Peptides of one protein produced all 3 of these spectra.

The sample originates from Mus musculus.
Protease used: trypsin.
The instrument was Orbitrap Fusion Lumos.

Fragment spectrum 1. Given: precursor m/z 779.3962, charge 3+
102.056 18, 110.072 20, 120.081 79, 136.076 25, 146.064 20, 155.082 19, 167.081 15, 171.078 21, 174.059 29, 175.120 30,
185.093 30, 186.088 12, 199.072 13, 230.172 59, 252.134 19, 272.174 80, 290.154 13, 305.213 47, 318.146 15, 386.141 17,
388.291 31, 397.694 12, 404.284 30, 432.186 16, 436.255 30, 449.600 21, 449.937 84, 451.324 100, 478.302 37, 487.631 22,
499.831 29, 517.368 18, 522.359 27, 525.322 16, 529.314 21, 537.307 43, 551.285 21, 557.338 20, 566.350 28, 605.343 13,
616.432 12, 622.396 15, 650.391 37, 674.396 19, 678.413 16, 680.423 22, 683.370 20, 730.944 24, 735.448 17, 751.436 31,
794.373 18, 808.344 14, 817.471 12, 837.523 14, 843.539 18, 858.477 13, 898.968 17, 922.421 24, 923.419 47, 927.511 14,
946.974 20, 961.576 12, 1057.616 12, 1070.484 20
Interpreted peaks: 120.081 [imm. F] | 136.076 [imm. Y] | 146.064 [a1+] | 174.059 [b1+] | 252.134 [int(PPG)] | 318.146 [int(PGY)] | 386.141 [b3+] | 451.324 [y1+] | 499.831 [y3++] | 566.350 [y2+] | 683.370 [y12+++]
Candidate: [+42.0106]-MDPPGYNC[+57.0215]FVDK[+304.2071]DK[+304.2071]
Match confidence: very strong, 99%

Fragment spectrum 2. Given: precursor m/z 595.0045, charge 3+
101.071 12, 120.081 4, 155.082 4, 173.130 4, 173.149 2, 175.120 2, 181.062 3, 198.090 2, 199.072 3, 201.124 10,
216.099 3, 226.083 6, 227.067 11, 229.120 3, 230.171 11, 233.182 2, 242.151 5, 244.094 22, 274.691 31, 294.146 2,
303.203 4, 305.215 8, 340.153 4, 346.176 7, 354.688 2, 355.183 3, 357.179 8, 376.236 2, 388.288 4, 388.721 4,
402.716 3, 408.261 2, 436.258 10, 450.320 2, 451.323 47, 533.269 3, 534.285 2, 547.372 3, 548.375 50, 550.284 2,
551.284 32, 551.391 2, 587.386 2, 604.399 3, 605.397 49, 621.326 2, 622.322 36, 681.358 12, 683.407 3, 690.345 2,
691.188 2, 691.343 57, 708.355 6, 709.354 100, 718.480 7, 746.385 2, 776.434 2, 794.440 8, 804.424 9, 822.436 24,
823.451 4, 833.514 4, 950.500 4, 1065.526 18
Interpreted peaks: 101.071 [imm. Q] | 155.082 [int(GP)] | 173.130 [int(SI-CO)] | 201.124 [int(SI)] | 216.099 [int(QD-CO)] | 229.120 [int(DL)] | 242.151 [int(IQ)] | 244.094 [int(QD)] | 274.691 [y2++] | 303.203 [y3++] | 305.215 [whole tag] | 357.179 [int(IQD)] | 408.261 [a1+] | 436.258 [b1+] | 451.323 [y1+] | 533.269 [b2-H2O+] | 548.375 [y2+] | 551.284 [b2+] | 587.386 [y3-H2O+] | 605.397 [y3+] | 622.322 [b3+] | 681.358 [a4+] | 691.343 [b4-H2O+] | 709.354 [b4+] | 718.480 [y4+] | 794.440 [a5+] | 804.424 [b5-H2O+] | 822.436 [b5+] | 833.514 [y5+] | 950.500 [b6+] | 1065.526 [b7+]
Candidate: [+304.2071]-MDASIQDLGPK[+304.2071]
Match confidence: very strong, 99%

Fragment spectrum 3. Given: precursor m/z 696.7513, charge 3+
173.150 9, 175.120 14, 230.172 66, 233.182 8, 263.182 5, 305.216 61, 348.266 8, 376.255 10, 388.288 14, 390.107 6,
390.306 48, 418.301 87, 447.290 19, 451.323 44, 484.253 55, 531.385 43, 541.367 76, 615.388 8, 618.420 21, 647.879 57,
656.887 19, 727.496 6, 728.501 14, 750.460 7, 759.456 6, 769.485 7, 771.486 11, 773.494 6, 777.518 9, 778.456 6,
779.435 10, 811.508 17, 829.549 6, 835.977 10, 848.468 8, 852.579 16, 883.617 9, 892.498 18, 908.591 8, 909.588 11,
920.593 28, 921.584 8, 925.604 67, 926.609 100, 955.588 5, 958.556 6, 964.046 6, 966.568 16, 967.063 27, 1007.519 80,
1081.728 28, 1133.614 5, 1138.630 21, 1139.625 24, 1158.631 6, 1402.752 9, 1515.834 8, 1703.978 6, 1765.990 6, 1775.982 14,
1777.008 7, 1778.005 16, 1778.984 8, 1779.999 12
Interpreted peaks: 305.216 [whole tag] | 390.107 [int(C[+57.0215]ND)] | 390.306 [a1+] | 418.301 [b1+] | 451.323 [y1+] | 531.385 [b2+] | 541.367 [y4++] | 618.420 [b3+] | 750.460 [a4+] | 778.456 [b4+] | 779.435 [y8++] | 835.977 [y9++] | 892.498 [b5+] | 1007.519 [b6+] | 1081.728 [y4+]
Candidate: [+304.2071]-ILSC[+57.0215]NDPTK[+304.2071]K[+304.2071]
Match confidence: very strong, 99%

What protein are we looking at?
TBC1 domain family member 24 (Tbc1d24, Q3UUG6).

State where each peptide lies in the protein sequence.
MDPPGYNCFVDKDK (1-14), MDASIQDLGPK (15-25), ILSCNDPTKK (158-167).

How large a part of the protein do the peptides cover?
6% (35 of 561 residues).